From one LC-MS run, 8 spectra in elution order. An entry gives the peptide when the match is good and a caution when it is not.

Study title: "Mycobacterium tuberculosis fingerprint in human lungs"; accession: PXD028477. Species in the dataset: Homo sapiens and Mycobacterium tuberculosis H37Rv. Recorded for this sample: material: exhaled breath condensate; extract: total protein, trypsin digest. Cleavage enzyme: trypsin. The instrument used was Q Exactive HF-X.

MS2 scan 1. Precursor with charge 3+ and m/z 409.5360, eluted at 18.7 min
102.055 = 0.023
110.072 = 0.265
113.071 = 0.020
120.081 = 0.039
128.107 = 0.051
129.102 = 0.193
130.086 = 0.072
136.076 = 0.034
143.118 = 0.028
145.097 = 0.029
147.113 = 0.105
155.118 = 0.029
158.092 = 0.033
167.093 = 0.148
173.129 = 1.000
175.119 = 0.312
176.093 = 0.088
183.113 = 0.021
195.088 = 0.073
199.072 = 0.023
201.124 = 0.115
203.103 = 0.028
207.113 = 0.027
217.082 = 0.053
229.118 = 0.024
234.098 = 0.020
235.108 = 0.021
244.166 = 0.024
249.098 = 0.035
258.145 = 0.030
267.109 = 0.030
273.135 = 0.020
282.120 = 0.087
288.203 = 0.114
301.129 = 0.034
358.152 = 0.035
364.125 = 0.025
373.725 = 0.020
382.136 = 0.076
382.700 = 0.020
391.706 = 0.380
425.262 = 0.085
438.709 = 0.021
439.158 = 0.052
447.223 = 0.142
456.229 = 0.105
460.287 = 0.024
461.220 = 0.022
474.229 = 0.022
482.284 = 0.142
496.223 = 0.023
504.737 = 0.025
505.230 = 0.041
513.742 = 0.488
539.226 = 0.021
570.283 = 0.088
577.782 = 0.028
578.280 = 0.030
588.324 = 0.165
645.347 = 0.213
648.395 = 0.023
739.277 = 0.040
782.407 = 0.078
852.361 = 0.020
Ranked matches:
- SLDEHYH(cam)IR (tentative, 50%)
- SLDEH(cam)YHIR (speculative, 25%)
The peaks do not settle the modification site.
Peak identities under the best match:
102.055 = 0.023 immonium E
110.072 = 0.265 immonium H
113.071 = 0.020 unknown
120.081 = 0.039 unknown
128.107 = 0.051 unknown
129.102 = 0.193 unknown
130.086 = 0.072 unknown
136.076 = 0.034 immonium Y
143.118 = 0.028 unknown
145.097 = 0.029 unknown
147.113 = 0.105 unknown
155.118 = 0.029 unknown
158.092 = 0.033 y(1)-NH3
167.093 = 0.148 unknown
173.129 = 1.000 a(2)
175.119 = 0.312 y(1)
176.093 = 0.088 unknown
183.113 = 0.021 b(2)-H2O
195.088 = 0.073 unknown
199.072 = 0.023 unknown
201.124 = 0.115 b(2)
203.103 = 0.028 unknown
207.113 = 0.027 unknown
217.082 = 0.053 unknown
229.118 = 0.024 int(LD)
234.098 = 0.020 unknown
235.108 = 0.021 unknown
244.166 = 0.024 unknown
249.098 = 0.035 int(EH-H2O)
258.145 = 0.030 unknown
267.109 = 0.030 int(EH)
273.135 = 0.020 int(HY-CO)
282.120 = 0.087 unknown
288.203 = 0.114 y(2)
301.129 = 0.034 int(HY)
358.152 = 0.035 int(YH(cam))
364.125 = 0.025 int(DEH-H2O)
373.725 = 0.020 unknown
382.136 = 0.076 int(DEH)
382.700 = 0.020 unknown
391.706 = 0.380 y(5)^2
425.262 = 0.085 unknown
438.709 = 0.021 unknown
439.158 = 0.052 unknown
447.223 = 0.142 y(6)-H2O^2
456.229 = 0.105 y(6)^2
460.287 = 0.024 unknown
461.220 = 0.022 unknown
474.229 = 0.022 unknown
482.284 = 0.142 y(3)
496.223 = 0.023 unknown
504.737 = 0.025 y(7)-H2O^2
505.230 = 0.041 y(7)-NH3^2
513.742 = 0.488 y(7)^2
539.226 = 0.021 unknown
570.283 = 0.088 y(8)^2
577.782 = 0.028 unknown
578.280 = 0.030 unknown
588.324 = 0.165 unknown
645.347 = 0.213 y(4)
648.395 = 0.023 unknown
739.277 = 0.040 unknown
782.407 = 0.078 y(5)
852.361 = 0.020 unknown

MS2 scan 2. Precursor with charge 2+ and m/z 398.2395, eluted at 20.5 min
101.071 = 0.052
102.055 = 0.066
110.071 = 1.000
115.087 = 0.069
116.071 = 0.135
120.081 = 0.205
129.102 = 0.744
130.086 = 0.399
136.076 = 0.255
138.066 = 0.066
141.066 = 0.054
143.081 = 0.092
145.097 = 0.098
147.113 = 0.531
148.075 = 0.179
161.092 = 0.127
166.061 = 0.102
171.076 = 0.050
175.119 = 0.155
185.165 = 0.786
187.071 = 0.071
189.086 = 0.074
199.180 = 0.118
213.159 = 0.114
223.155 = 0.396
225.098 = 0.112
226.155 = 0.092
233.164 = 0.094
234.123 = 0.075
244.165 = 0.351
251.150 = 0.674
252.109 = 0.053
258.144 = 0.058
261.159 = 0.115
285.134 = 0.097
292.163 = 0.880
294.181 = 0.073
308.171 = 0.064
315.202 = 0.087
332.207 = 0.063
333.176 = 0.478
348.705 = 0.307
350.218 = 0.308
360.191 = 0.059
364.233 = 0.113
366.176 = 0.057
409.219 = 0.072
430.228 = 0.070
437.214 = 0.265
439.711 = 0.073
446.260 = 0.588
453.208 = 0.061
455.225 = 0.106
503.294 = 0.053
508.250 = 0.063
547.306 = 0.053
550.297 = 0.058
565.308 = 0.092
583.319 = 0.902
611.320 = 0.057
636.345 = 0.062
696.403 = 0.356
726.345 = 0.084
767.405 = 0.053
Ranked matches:
- VLHIGEK (firm, 98%)
Matched intensity: 70%
Source protein: Thyroxine-binding globulin (SERPINA7, P05543)
Cleavage: one end was not made by the enzyme
Residues whose order the peaks leave open: G5-E6
Peak identities:
101.071 = 0.052 unknown
102.055 = 0.066 immonium E
110.071 = 1.000 immonium H
115.087 = 0.069 unknown
116.071 = 0.135 unknown
120.081 = 0.205 unknown
129.102 = 0.744 y(1)-H2O
130.086 = 0.399 y(1)-NH3
136.076 = 0.255 unknown
138.066 = 0.066 unknown
141.066 = 0.054 unknown
143.081 = 0.092 unknown
145.097 = 0.098 unknown
147.113 = 0.531 y(1)
148.075 = 0.179 unknown
161.092 = 0.127 unknown
166.061 = 0.102 unknown
171.076 = 0.050 unknown
175.119 = 0.155 unknown
185.165 = 0.786 a(2)
187.071 = 0.071 int(GE)
189.086 = 0.074 unknown
199.180 = 0.118 unknown
213.159 = 0.114 b(2)
223.155 = 0.396 int(LH-CO)
225.098 = 0.112 unknown
226.155 = 0.092 unknown
233.164 = 0.094 unknown
234.123 = 0.075 unknown
244.165 = 0.351 unknown
251.150 = 0.674 int(LH)
252.109 = 0.053 unknown
258.144 = 0.058 y(2)-H2O
261.159 = 0.115 unknown
285.134 = 0.097 unknown
292.163 = 0.880 y(5)^2
294.181 = 0.073 unknown
308.171 = 0.064 int(HIG)
315.202 = 0.087 unknown
332.207 = 0.063 b(3)-H2O
333.176 = 0.478 y(3)
348.705 = 0.307 y(6)^2
350.218 = 0.308 b(3)
360.191 = 0.059 unknown
364.233 = 0.113 int(LHI)
366.176 = 0.057 unknown
409.219 = 0.072 unknown
430.228 = 0.070 unknown
437.214 = 0.265 int(HIGE)
439.711 = 0.073 unknown
446.260 = 0.588 y(4)
453.208 = 0.061 unknown
455.225 = 0.106 unknown
503.294 = 0.053 unknown
508.250 = 0.063 unknown
547.306 = 0.053 unknown
550.297 = 0.058 unknown
565.308 = 0.092 y(5)-H2O
583.319 = 0.902 y(5)
611.320 = 0.057 unknown
636.345 = 0.062 unknown
696.403 = 0.356 y(6)
726.345 = 0.084 unknown
767.405 = 0.053 unknown

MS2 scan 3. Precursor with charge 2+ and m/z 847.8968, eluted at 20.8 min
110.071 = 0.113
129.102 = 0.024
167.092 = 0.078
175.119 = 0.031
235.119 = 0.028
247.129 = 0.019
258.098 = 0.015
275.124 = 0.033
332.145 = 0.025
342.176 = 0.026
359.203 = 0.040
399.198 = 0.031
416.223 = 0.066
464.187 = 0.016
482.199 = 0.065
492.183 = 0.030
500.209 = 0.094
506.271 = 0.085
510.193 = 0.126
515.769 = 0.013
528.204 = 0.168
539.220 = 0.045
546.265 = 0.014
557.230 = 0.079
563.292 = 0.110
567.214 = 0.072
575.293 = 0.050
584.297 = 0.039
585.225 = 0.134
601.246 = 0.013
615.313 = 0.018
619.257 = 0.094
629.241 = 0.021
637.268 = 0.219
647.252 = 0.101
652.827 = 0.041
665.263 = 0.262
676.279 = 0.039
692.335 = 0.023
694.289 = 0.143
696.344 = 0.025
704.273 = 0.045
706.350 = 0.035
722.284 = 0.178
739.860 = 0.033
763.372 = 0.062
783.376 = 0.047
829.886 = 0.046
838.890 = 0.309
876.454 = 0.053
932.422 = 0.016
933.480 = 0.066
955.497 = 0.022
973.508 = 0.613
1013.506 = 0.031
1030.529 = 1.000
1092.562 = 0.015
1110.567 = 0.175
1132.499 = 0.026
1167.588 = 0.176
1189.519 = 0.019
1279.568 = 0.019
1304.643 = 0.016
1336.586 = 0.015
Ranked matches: no confident match

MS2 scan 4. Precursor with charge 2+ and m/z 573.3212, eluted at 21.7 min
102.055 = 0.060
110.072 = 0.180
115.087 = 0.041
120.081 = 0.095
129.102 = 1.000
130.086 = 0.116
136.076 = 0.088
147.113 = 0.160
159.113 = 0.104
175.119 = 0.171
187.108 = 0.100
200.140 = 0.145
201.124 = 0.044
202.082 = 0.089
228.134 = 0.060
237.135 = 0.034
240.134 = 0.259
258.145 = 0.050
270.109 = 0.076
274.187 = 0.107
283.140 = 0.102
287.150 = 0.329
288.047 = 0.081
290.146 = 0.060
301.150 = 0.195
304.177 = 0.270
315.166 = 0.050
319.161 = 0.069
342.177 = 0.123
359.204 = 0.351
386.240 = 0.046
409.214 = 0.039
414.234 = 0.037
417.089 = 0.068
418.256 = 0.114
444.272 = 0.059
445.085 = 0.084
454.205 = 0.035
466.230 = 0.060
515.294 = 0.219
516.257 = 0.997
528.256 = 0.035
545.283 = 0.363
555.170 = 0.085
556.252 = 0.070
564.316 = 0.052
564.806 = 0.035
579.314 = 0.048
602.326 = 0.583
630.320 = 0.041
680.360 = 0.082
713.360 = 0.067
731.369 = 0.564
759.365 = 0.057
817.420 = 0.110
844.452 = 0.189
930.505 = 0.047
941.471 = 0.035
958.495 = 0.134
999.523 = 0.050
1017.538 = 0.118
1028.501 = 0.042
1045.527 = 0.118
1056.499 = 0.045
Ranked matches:
- KSLHTLFGDK (firm, 99%)
Matched intensity: 26%
Source protein: Albumin (ALB, P02768)
Cleavage: one end was not made by the enzyme
Residues whose order the peaks leave open: G8-D9
Peak identities:
102.055 = 0.060 unknown
110.072 = 0.180 immonium H
115.087 = 0.041 unknown
120.081 = 0.095 immonium F
129.102 = 1.000 y(1)-H2O
130.086 = 0.116 y(1)-NH3
136.076 = 0.088 unknown
147.113 = 0.160 y(1)
159.113 = 0.104 unknown
175.119 = 0.171 unknown
187.108 = 0.100 unknown
200.140 = 0.145 unknown
201.124 = 0.044 unknown
202.082 = 0.089 unknown
228.134 = 0.060 unknown
237.135 = 0.034 unknown
240.134 = 0.259 unknown
258.145 = 0.050 unknown
270.109 = 0.076 unknown
274.187 = 0.107 unknown
283.140 = 0.102 unknown
287.150 = 0.329 unknown
288.047 = 0.081 unknown
290.146 = 0.060 unknown
301.150 = 0.195 y(3)-H2O
304.177 = 0.270 unknown
315.166 = 0.050 unknown
319.161 = 0.069 y(3)
342.177 = 0.123 unknown
359.204 = 0.351 unknown
386.240 = 0.046 unknown
409.214 = 0.039 y(7)^2
414.234 = 0.037 unknown
417.089 = 0.068 unknown
418.256 = 0.114 unknown
444.272 = 0.059 unknown
445.085 = 0.084 unknown
454.205 = 0.035 unknown
466.230 = 0.060 y(4)
515.294 = 0.219 unknown
516.257 = 0.997 unknown
528.256 = 0.035 unknown
545.283 = 0.363 unknown
555.170 = 0.085 unknown
556.252 = 0.070 unknown
564.316 = 0.052 precursor-H2O^2
564.806 = 0.035 precursor-NH3^2
579.314 = 0.048 y(5)
602.326 = 0.583 unknown
630.320 = 0.041 unknown
680.360 = 0.082 y(6)
713.360 = 0.067 unknown
731.369 = 0.564 unknown
759.365 = 0.057 unknown
817.420 = 0.110 y(7)
844.452 = 0.189 unknown
930.505 = 0.047 y(8)
941.471 = 0.035 unknown
958.495 = 0.134 unknown
999.523 = 0.050 b(9)
1017.538 = 0.118 y(9)
1028.501 = 0.042 unknown
1045.527 = 0.118 unknown
1056.499 = 0.045 unknown

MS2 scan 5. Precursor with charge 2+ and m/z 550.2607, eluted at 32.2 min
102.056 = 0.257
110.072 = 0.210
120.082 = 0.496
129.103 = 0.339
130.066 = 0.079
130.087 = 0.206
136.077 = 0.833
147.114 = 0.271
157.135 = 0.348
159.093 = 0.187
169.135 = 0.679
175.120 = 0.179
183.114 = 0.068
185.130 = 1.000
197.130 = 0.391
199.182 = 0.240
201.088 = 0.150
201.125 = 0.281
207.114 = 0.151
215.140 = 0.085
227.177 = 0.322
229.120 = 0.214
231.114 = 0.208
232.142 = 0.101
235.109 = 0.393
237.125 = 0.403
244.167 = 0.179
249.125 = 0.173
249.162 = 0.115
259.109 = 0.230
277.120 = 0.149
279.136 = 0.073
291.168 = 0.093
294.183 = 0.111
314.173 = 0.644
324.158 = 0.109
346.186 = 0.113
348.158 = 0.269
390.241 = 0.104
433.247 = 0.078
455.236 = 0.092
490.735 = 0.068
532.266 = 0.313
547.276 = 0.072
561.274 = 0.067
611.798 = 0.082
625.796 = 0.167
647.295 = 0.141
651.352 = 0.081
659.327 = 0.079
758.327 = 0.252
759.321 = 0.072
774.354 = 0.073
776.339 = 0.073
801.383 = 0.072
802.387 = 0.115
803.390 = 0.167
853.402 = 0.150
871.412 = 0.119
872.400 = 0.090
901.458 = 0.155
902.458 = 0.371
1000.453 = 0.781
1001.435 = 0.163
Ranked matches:
- VELE(-h2o)DWNGR (fair, 75%)
Peak identities:
102.056 = 0.257 immonium E
110.072 = 0.210 unknown
120.082 = 0.496 unknown
129.103 = 0.339 unknown
130.066 = 0.079 unknown
130.087 = 0.206 unknown
136.077 = 0.833 unknown
147.114 = 0.271 unknown
157.135 = 0.348 unknown
159.093 = 0.187 immonium W
169.135 = 0.679 unknown
175.120 = 0.179 y(1)
183.114 = 0.068 unknown
185.130 = 1.000 unknown
197.130 = 0.391 unknown
199.182 = 0.240 unknown
201.088 = 0.150 unknown
201.125 = 0.281 a(2)
207.114 = 0.151 unknown
215.140 = 0.085 unknown
227.177 = 0.322 unknown
229.120 = 0.214 b(2)
231.114 = 0.208 unknown
232.142 = 0.101 y(2)
235.109 = 0.393 unknown
237.125 = 0.403 unknown
244.167 = 0.179 unknown
249.125 = 0.173 unknown
249.162 = 0.115 unknown
259.109 = 0.230 unknown
277.120 = 0.149 unknown
279.136 = 0.073 unknown
291.168 = 0.093 unknown
294.183 = 0.111 unknown
314.173 = 0.644 unknown
324.158 = 0.109 unknown
346.186 = 0.113 y(3)
348.158 = 0.269 unknown
390.241 = 0.104 unknown
433.247 = 0.078 unknown
455.236 = 0.092 unknown
490.735 = 0.068 unknown
532.266 = 0.313 y(4)
547.276 = 0.072 unknown
561.274 = 0.067 unknown
611.798 = 0.082 unknown
625.796 = 0.167 unknown
647.295 = 0.141 y(5)
651.352 = 0.081 unknown
659.327 = 0.079 unknown
758.327 = 0.252 y(6)
759.321 = 0.072 unknown
774.354 = 0.073 unknown
776.339 = 0.073 unknown
801.383 = 0.072 unknown
802.387 = 0.115 unknown
803.390 = 0.167 unknown
853.402 = 0.150 y(7)-H2O
871.412 = 0.119 y(7)
872.400 = 0.090 unknown
901.458 = 0.155 unknown
902.458 = 0.371 unknown
1000.453 = 0.781 y(8)
1001.435 = 0.163 unknown

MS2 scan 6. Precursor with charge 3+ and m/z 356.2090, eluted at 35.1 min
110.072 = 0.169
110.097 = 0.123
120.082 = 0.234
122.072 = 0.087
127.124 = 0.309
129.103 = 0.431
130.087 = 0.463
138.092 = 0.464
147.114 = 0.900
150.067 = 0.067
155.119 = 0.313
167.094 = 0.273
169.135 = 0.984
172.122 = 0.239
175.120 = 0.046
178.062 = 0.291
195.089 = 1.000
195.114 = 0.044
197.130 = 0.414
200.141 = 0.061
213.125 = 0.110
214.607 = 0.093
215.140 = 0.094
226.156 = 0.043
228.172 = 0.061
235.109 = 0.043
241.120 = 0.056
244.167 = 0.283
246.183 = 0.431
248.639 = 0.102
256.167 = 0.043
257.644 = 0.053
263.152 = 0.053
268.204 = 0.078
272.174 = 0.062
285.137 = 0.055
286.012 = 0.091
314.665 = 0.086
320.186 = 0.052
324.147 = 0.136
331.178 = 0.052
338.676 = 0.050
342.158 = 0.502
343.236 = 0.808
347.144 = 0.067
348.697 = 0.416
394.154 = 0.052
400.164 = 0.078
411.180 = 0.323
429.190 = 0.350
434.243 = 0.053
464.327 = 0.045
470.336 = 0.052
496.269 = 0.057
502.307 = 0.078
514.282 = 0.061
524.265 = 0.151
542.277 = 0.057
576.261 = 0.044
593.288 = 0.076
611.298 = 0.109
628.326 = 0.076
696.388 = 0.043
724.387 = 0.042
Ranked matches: unidentified

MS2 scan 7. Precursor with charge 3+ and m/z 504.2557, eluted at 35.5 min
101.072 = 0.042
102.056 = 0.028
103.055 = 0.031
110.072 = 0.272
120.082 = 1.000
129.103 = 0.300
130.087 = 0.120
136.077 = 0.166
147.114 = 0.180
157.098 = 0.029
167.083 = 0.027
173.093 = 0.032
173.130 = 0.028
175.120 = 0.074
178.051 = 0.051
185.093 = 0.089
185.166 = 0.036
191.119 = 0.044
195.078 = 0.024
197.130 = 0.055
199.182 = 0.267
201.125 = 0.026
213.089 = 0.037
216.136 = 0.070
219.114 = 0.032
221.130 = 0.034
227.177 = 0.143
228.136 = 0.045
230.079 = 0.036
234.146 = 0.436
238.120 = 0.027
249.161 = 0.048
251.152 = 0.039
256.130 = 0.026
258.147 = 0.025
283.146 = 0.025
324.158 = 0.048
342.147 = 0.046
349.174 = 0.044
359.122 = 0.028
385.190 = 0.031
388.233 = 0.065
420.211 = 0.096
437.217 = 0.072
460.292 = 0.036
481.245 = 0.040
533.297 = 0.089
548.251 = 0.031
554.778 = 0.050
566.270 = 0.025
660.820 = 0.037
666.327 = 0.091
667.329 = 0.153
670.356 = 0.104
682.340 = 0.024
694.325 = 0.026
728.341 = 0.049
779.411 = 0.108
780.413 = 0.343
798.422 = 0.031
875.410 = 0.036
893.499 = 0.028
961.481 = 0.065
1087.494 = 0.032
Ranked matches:
- FAT(-h2o)TFYQHLADSK (tentative, 45%)
- FATT(-h2o)FYQHLADSK (tentative, 45%)
The peaks do not settle the modification site.
Source protein: Antithrombin-III (SERPINC1, P01008)
Peak identities under the best match:
101.072 = 0.042 immonium Q
102.056 = 0.028 unknown
103.055 = 0.031 unknown
110.072 = 0.272 immonium H
120.082 = 1.000 immonium F
129.103 = 0.300 y(1)-H2O
130.087 = 0.120 y(1)-NH3
136.077 = 0.166 immonium Y
147.114 = 0.180 y(1)
157.098 = 0.029 int(T(-h2o)T-CO)
167.083 = 0.027 int(T(-h2o)T-H2O)
173.093 = 0.032 unknown
173.130 = 0.028 unknown
175.120 = 0.074 unknown
178.051 = 0.051 unknown
185.093 = 0.089 int(T(-h2o)T)
185.166 = 0.036 unknown
191.119 = 0.044 a(2)
195.078 = 0.024 unknown
197.130 = 0.055 unknown
199.182 = 0.267 unknown
201.125 = 0.026 unknown
213.089 = 0.037 unknown
216.136 = 0.070 y(2)-H2O
219.114 = 0.032 b(2)
221.130 = 0.034 unknown
227.177 = 0.143 unknown
228.136 = 0.045 unknown
230.079 = 0.036 unknown
234.146 = 0.436 y(2)
238.120 = 0.027 int(AT(-h2o)T-H2O)
249.161 = 0.048 unknown
251.152 = 0.039 int(HL)
256.130 = 0.026 int(AT(-h2o)T)
258.147 = 0.025 y(5)-H2O^2
283.146 = 0.025 unknown
324.158 = 0.048 unknown
342.147 = 0.046 unknown
349.174 = 0.044 y(3)
359.122 = 0.028 unknown
385.190 = 0.031 b(4)-H2O
388.233 = 0.065 unknown
420.211 = 0.096 y(4)
437.217 = 0.072 int(HLAD)
460.292 = 0.036 unknown
481.245 = 0.040 y(8)^2
533.297 = 0.089 y(5)
548.251 = 0.031 unknown
554.778 = 0.050 y(9)^2
566.270 = 0.025 unknown
660.820 = 0.037 unknown
666.327 = 0.091 unknown
667.329 = 0.153 unknown
670.356 = 0.104 y(6)
682.340 = 0.024 y(12)^2
694.325 = 0.026 unknown
728.341 = 0.049 unknown
779.411 = 0.108 unknown
780.413 = 0.343 unknown
798.422 = 0.031 y(7)
875.410 = 0.036 unknown
893.499 = 0.028 unknown
961.481 = 0.065 y(8)
1087.494 = 0.032 unknown

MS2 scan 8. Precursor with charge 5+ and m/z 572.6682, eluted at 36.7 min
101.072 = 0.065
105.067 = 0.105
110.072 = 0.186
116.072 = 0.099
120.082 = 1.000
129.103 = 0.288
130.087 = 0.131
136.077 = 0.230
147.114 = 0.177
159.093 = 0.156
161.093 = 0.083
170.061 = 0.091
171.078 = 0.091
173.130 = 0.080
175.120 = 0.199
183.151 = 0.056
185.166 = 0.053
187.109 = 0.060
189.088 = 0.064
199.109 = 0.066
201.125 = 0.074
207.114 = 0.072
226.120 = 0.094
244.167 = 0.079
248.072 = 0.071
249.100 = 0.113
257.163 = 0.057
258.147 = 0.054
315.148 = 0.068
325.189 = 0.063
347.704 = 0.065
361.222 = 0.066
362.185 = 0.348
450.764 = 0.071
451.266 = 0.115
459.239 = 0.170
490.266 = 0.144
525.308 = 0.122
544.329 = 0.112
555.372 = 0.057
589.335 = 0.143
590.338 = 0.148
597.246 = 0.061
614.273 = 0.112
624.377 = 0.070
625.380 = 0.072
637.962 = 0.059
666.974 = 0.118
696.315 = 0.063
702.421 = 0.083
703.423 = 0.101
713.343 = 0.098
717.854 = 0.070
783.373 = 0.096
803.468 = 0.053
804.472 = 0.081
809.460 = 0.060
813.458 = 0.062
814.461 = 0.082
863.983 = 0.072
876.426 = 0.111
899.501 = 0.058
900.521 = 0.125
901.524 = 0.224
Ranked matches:
- WQEGNVFSC(cam)SVMHEALH(cam)NHYTQK (speculative, 10%)
- WQEGNVFSC(cam)SVMHEALHNH(cam)YTQK (speculative, 10%)
- WQEGNVFSC(cam)SVMH(cam)EALHNHYTQK (speculative, 10%)
The peaks do not settle the modification site.
Peak identities under the best match:
101.072 = 0.065 immonium Q
105.067 = 0.105 unknown
110.072 = 0.186 immonium H
116.072 = 0.099 unknown
120.082 = 1.000 immonium F
129.103 = 0.288 y(1)-H2O
130.087 = 0.131 y(1)-NH3
136.077 = 0.230 immonium Y
147.114 = 0.177 y(1)
159.093 = 0.156 immonium W
161.093 = 0.083 unknown
170.061 = 0.091 unknown
171.078 = 0.091 unknown
173.130 = 0.080 unknown
175.120 = 0.199 unknown
183.151 = 0.056 unknown
185.166 = 0.053 unknown
187.109 = 0.060 unknown
189.088 = 0.064 unknown
199.109 = 0.066 unknown
201.125 = 0.074 unknown
207.114 = 0.072 unknown
226.120 = 0.094 y(5)^3
244.167 = 0.079 unknown
248.072 = 0.071 unknown
249.100 = 0.113 unknown
257.163 = 0.057 y(2)-H2O
258.147 = 0.054 y(2)-NH3
315.148 = 0.068 b(2)
325.189 = 0.063 unknown
347.704 = 0.065 unknown
361.222 = 0.066 unknown
362.185 = 0.348 unknown
450.764 = 0.071 unknown
451.266 = 0.115 unknown
459.239 = 0.170 unknown
490.266 = 0.144 unknown
525.308 = 0.122 unknown
544.329 = 0.112 unknown
555.372 = 0.057 unknown
589.335 = 0.143 unknown
590.338 = 0.148 unknown
597.246 = 0.061 b(5)-H2O
614.273 = 0.112 unknown
624.377 = 0.070 unknown
625.380 = 0.072 unknown
637.962 = 0.059 y(15)^3
666.974 = 0.118 y(16)^3
696.315 = 0.063 b(6)-H2O
702.421 = 0.083 unknown
703.423 = 0.101 unknown
713.343 = 0.098 unknown
717.854 = 0.070 y(11)^2
783.373 = 0.096 y(12)^2
803.468 = 0.053 unknown
804.472 = 0.081 unknown
809.460 = 0.060 unknown
813.458 = 0.062 unknown
814.461 = 0.082 unknown
863.983 = 0.072 unknown
876.426 = 0.111 y(14)^2
899.501 = 0.058 unknown
900.521 = 0.125 unknown
901.524 = 0.224 unknown